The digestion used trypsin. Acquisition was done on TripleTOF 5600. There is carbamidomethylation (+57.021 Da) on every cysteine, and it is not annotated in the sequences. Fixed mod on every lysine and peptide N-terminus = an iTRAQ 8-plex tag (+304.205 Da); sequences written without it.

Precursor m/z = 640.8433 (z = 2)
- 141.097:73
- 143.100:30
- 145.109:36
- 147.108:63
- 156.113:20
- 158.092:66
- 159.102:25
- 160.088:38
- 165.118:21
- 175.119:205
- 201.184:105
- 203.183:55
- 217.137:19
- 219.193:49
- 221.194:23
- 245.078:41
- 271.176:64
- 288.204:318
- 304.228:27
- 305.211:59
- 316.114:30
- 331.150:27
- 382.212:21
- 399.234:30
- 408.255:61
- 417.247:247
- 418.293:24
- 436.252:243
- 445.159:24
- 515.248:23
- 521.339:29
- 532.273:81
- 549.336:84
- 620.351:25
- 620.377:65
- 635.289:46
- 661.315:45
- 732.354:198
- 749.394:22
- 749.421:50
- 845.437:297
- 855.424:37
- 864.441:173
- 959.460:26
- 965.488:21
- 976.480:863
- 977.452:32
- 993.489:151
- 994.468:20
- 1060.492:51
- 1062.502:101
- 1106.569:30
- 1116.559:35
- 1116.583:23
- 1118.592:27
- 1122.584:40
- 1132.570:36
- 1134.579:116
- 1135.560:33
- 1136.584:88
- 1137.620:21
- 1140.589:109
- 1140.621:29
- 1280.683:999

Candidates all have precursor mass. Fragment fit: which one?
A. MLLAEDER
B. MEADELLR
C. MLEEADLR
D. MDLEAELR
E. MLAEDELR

Candidate E.

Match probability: 0.99
Assignments: {"y1-NH3": 158.092, "y1": 175.119, "internal-ED": 245.078, "y2-NH3": 271.176, "y2": 288.204, "whole tag": 305.211, "internal-AED": 316.114, "y3-H2O": 399.234, "a1": 408.255, "y3": 417.247, "b1": 436.252, "internal-AEDE": 445.159, "y4-NH3": 515.248, "a2": 521.339, "y4": 532.273, "b2": 549.336, "b3": 620.377, "y5": 661.315, "y6": 732.354, "b4": 749.421, "y7": 845.437, "b5": 864.441, "a6": 965.488, "b6": 993.489, "b7": 1106.569, "p": 1280.683}